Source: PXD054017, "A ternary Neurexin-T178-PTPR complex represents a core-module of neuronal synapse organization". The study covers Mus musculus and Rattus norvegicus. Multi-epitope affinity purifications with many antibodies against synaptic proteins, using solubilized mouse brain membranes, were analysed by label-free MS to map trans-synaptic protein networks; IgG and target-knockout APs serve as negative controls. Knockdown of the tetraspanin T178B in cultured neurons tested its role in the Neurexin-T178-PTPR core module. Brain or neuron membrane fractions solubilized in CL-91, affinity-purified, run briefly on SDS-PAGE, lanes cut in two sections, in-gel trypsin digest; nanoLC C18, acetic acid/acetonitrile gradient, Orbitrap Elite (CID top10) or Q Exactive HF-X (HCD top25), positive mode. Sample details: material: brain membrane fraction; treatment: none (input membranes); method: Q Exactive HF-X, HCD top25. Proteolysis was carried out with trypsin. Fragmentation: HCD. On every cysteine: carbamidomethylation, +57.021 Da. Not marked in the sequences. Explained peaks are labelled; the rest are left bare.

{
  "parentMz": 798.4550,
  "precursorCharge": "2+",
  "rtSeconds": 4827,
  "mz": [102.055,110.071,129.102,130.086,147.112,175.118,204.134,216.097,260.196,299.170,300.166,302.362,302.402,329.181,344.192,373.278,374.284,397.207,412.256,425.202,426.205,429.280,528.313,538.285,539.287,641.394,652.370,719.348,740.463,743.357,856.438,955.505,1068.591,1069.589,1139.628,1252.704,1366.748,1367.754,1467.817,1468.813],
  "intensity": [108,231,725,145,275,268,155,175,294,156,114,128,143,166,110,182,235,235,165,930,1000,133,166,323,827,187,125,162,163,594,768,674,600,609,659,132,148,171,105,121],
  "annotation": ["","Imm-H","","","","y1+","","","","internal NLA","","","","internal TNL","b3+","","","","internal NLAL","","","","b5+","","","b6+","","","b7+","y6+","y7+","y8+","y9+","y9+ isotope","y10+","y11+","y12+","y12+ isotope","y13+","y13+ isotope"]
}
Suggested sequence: KTNLALVIGTHSWR
Certainty: almost certain, 99%
Competing matches: none
PTMs: none
Calculated monoisotopic mass: 1594.8944 Da
Matched intensity: 49%
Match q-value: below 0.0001
Residues the ladder does not order: G9-W13